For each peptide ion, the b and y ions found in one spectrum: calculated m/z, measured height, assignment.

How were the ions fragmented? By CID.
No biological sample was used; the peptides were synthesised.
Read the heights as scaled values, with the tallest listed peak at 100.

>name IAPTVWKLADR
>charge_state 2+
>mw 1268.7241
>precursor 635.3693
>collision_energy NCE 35
m/z | Intensität | Zuordnung
361.18 | 1 | y3
444.26 | 1 | y7^2+
474.27 | 4 | y4
482.30 | 1 | b5
543.31 | 100 | y9^2+
578.83 | 12 | y10^2+
602.36 | 3 | y5
668.38 | 1 | b6
788.44 | 10 | y6
887.51 | 2 | y7
988.56 | 1 | y8
1085.61 | 6 | y9
1095.62 | 3 | b10

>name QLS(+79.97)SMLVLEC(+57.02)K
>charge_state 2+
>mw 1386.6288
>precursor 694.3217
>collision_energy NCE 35
m/z | Intensität | Zuordnung
242.15 | 4 | b2
307.14 | 18 | y2
381.21 | 5 | y6^2+
409.15 | 3 | b3
436.19 | 29 | y3
446.74 | 1 | y7^2+
496.18 | 2 | b4
549.27 | 100 | y4
573.75 | 7 | y9^2+
627.22 | 13 | b5
630.29 | 9 | y10^2+
648.34 | 39 | y5
740.30 | 3 | b6
761.42 | 20 | y6
839.37 | 6 | b7
892.46 | 6 | y7
952.46 | 4 | b8
979.50 | 4 | y8
1081.50 | 2 | b9
1146.49 | 80 | y9
1241.53 | 2 | b10

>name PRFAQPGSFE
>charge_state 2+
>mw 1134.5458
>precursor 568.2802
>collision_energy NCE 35
m/z | Intensität | Zuordnung
254.16 | 2 | b2
295.13 | 9 | y2
377.70 | 1 | b7^2+
382.16 | 1 | y3
421.22 | 6 | b8^2+
439.18 | 1 | y4
472.27 | 13 | b4
494.75 | 12 | b9^2+
519.75 | 2 | y9^2+
536.24 | 82 | y5
600.33 | 100 | b5
664.29 | 6 | y6
697.38 | 3 | b6
754.40 | 6 | b7
841.43 | 12 | b8
882.40 | 2 | y8
988.50 | 4 | b9

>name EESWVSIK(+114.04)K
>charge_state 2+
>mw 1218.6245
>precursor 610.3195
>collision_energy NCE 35
m/z | Intensität | Zuordnung
259.09 | 4 | b2
346.12 | 2 | b3
389.25 | 23 | y2
437.76 | 5 | y6^2+
481.28 | 15 | y7^2+
502.33 | 16 | y3
532.20 | 4 | b4
545.80 | 12 | y8^2+
589.37 | 100 | y4
631.27 | 7 | b5
688.44 | 53 | y5
718.30 | 1 | b6
831.39 | 2 | b7
874.51 | 8 | y6
961.55 | 19 | y7
1073.53 | 6 | b8

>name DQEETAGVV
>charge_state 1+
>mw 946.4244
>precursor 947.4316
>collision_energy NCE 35
m/z | Intensität | Zuordnung
446.26 | 1 | y5
603.23 | 2 | b5
674.26 | 8 | b6
731.28 | 5 | b7
830.35 | 100 | b8
832.40 | 2 | y8

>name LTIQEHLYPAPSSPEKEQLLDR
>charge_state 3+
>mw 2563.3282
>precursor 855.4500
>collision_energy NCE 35
m/z | Intensität | Zuordnung
403.23 | 5 | y3
451.26 | 9 | y7^2+
456.28 | 2 | b4
516.31 | 7 | y4
564.31 | 16 | y9^2+
585.32 | 5 | b5
607.82 | 16 | y10^2+
644.37 | 14 | y5
651.34 | 2 | y11^2+
699.86 | 100 | y12^2+
722.38 | 16 | b6
735.38 | 16 | y13^2+
773.42 | 25 | y6
835.47 | 32 | b7
865.44 | 61 | y15^2+
901.51 | 14 | y7
921.98 | 41 | y16^2+
960.99 | 2 | b17^2+
990.51 | 70 | y17^2+
998.53 | 45 | b8
1025.02 | 5 | b18^2+
1030.55 | 7 | y8
1055.03 | 39 | y18^2+
1119.06 | 16 | y19^2+
1127.61 | 39 | y9
1138.10 | 5 | b20^2+
1166.62 | 36 | b10
1175.61 | 11 | y20^2+
1195.62 | 25 | b21^2+
1214.64 | 7 | y10
1226.13 | 5 | y21^2+
1301.67 | 7 | y11
1398.72 | 16 | y12
1437.74 | 5 | b13
1566.81 | 9 | y14

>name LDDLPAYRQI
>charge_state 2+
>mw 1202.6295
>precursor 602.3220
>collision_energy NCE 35
m/z | Intensität | Zuordnung
229.12 | 5 | b2
260.16 | 2 | y2
344.15 | 33 | b3
374.21 | 5 | y6^2+
416.26 | 9 | y3
430.75 | 3 | y7^2+
457.23 | 24 | b4
488.27 | 2 | y8^2+
536.77 | 18 | b9^2+
545.78 | 13 | y9^2+
554.28 | 15 | b5
579.32 | 12 | y4
625.32 | 2 | b6
650.36 | 4 | y5
747.41 | 100 | y6
788.38 | 9 | b7
860.50 | 3 | y7
944.48 | 3 | b8
975.53 | 6 | y8
1072.54 | 1 | b9

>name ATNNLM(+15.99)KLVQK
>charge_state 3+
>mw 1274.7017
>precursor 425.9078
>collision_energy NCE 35
m/z | Intensität | Zuordnung
147.11 | 1 | y1
173.09 | 9 | b2
308.21 | 3 | y5^2+
374.24 | 6 | y3
381.73 | 3 | y6^2+
395.20 | 1 | b7^2+
401.18 | 3 | b4
438.27 | 7 | y7^2+
451.74 | 2 | b8^2+
487.32 | 3 | y4
495.29 | 8 | y8^2+
552.32 | 100 | y9^2+
565.31 | 2 | b10^2+
602.84 | 37 | y10^2+

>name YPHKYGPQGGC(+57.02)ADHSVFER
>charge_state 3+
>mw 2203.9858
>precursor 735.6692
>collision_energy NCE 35
m/z | Intensität | Zuordnung
387.70 | 5 | y6^2+
617.77 | 5 | y11^2+
637.33 | 14 | y5
681.80 | 18 | y12^2+
716.31 | 5 | b13^2+
758.83 | 27 | y14^2+
774.39 | 18 | y6
840.37 | 100 | y15^2+
889.42 | 5 | y7
904.41 | 55 | y16^2+
972.94 | 23 | y17^2+
1015.94 | 9 | b18^2+

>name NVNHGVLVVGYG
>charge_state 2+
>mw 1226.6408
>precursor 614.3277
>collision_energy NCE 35
m/z | Intensität | Zuordnung
239.10 | 12 | y2
296.12 | 18 | y3
395.19 | 35 | y4
417.24 | 2 | b8^2+
466.77 | 6 | b9^2+
494.26 | 8 | y5
495.28 | 14 | b10^2+
576.81 | 100 | b11^2+
607.34 | 2 | y6
621.31 | 3 | b6
734.39 | 10 | b7
833.46 | 54 | b8
932.53 | 53 | b9
989.55 | 19 | b10
1014.54 | 2 | y10

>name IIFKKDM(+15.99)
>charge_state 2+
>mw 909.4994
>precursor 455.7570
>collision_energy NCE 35
m/z | Intensität | Zuordnung
166.05 | 2 | y1
227.18 | 17 | b2
281.08 | 2 | y2
342.67 | 51 | y5^2+
373.23 | 2 | b6^2+
374.24 | 2 | b3
399.21 | 20 | y6^2+
409.18 | 10 | y3
537.27 | 17 | y4
630.43 | 2 | b5
684.34 | 100 | y5
745.46 | 3 | b6
797.42 | 3 | y6

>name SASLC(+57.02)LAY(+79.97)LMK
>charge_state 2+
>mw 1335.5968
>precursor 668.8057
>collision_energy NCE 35
m/z | Intensität | Zuordnung
246.11 | 11 | b3
278.15 | 14 | y2
353.16 | 5 | y5^2+
359.19 | 20 | b4
391.24 | 41 | y3
409.70 | 12 | y6^2+
489.71 | 36 | y7^2+
519.22 | 11 | b5
546.26 | 40 | y8^2+
589.77 | 100 | y9^2+
625.29 | 53 | y10^2+
632.31 | 60 | b6
634.27 | 66 | y4
703.34 | 10 | b7
705.30 | 64 | y5
818.39 | 54 | y6
946.37 | 21 | b8
978.42 | 80 | y7
1059.46 | 19 | b9
1091.50 | 36 | y8
1178.53 | 14 | y9
1190.50 | 41 | b10

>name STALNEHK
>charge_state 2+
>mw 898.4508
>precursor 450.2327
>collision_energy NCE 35
m/z | Intensität | Zuordnung
147.11 | 9 | y1
189.09 | 18 | b2
260.12 | 12 | b3
284.17 | 13 | y2
320.67 | 3 | y5^2+
356.19 | 90 | y6^2+
373.21 | 12 | b4
377.18 | 4 | b7^2+
406.72 | 36 | y7^2+
413.21 | 9 | y3
487.25 | 3 | b5
527.26 | 52 | y4
616.29 | 5 | b6
640.34 | 53 | y5
711.38 | 100 | y6
753.35 | 20 | b7
812.43 | 2 | y7

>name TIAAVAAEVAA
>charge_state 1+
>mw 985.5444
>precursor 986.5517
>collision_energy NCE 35
m/z | Intensität | Zuordnung
456.28 | 1 | b5
527.32 | 2 | b6
531.28 | 1 | y6
598.36 | 3 | b7
727.40 | 28 | b8
772.42 | 1 | y9
826.47 | 93 | b9
897.50 | 100 | b10